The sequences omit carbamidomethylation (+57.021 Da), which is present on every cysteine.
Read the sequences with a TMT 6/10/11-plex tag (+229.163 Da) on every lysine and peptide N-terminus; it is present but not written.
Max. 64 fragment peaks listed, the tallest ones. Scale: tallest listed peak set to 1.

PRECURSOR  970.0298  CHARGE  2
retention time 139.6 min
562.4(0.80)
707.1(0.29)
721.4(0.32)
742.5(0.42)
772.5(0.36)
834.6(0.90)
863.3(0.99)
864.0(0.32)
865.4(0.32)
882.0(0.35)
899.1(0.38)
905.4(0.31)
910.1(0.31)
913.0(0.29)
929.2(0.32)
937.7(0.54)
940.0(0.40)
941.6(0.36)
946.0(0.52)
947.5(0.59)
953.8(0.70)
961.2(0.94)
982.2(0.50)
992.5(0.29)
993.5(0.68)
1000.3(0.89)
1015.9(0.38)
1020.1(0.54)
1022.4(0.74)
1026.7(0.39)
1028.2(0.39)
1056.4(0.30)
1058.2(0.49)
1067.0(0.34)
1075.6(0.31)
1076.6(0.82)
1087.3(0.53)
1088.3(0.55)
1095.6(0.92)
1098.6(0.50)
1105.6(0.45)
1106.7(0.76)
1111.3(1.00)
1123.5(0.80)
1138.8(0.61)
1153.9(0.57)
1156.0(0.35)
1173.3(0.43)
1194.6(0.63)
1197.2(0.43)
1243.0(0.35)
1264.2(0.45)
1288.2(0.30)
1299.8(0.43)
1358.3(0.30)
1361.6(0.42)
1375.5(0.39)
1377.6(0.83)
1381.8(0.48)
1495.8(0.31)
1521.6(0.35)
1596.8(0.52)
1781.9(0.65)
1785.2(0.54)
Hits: {"ITNYLLEWDEGK": "high, 99%"}
Bonds covered: 8 of 11 | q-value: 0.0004 | Source protein: Fibronectin type III domain-containing protein 3B (FNDC3B, Q53EP0) | Taxon: Homo sapiens | Measured neutral mass: 1938.045 Da
Peak assignments: 562.4 [y3]; 863.3 [y5]; 992.5 [y6]; 1105.6 [y7]; 1381.8 [y9]; 1495.8 [y10]; 1596.8 [y11]; 721.4 [b4]; 834.6 [b5]; 947.5 [b6]; 1076.6 [b7]; 1377.6 [b9]; 961.2 [p-H2O++]

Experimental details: The sample was sourced from Homo sapiens. The peptides result from digestion with trypsin. Run on Orbitrap Fusion Lumos, fragmented with CID. MS2 resolution: low (0.5 m/z tolerance).